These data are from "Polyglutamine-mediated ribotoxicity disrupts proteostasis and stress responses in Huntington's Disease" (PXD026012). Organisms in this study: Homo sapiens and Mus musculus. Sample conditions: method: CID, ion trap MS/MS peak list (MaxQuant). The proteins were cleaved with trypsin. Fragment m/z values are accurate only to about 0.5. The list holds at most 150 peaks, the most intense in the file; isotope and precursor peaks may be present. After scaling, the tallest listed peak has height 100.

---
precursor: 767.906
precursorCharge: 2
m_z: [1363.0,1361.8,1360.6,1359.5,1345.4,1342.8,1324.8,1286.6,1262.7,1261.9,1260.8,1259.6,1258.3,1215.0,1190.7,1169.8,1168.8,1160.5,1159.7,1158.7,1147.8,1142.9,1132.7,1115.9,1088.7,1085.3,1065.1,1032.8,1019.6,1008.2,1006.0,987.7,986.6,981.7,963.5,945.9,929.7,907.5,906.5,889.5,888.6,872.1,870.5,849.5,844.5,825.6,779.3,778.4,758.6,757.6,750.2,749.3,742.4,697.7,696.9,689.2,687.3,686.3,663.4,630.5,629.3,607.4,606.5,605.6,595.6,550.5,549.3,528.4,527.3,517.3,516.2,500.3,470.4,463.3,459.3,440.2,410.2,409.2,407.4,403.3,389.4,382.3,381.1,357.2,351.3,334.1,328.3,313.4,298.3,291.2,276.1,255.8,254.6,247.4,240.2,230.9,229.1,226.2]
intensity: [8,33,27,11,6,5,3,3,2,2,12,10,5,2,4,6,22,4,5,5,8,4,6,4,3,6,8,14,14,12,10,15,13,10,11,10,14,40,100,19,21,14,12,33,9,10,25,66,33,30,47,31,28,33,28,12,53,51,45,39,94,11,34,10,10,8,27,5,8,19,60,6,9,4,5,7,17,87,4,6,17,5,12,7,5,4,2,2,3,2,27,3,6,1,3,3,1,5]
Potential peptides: {"[+43.0058]-VLFLLGADGGC[+57.0215]ITR": "90%"}
Modified residues: carbamylation on the N-terminus and carbamidomethylation on C11
Backbone bonds with an ion: 12 of 13
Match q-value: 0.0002
Protein: NADH-ubiquinone oxidoreductase 75 kDa subunit, mitochondrial (NDUFS1, P28331)
Position in protein: 544-557
Observed mass: 1533.797 Da
Residues whose order the peaks leave open: L2-F3
Peak annotations: 906.5 y9, 629.3 b5, 778.4 y7, 516.2 b4, 686.3 b6, 663.4 y6, 907.5 y9+i, 606.5 y5, 849.5 y8, 758.6 precursor-18^2, 757.6 b7, 696.9 y13^2, 1360.6 b13, 276.1 y2, 549.3 y4, 779.3 y7+i, 517.3 b4+i, 389.4 y3, 1019.6 y10, 929.7 b9, 986.6 b10, 607.4 y5+i, 1259.6 b12, 844.5 a8, 550.5 y4+i, 403.3 b3, 1132.7 y11, 1342.8 b13-18, 1262.7 y12-17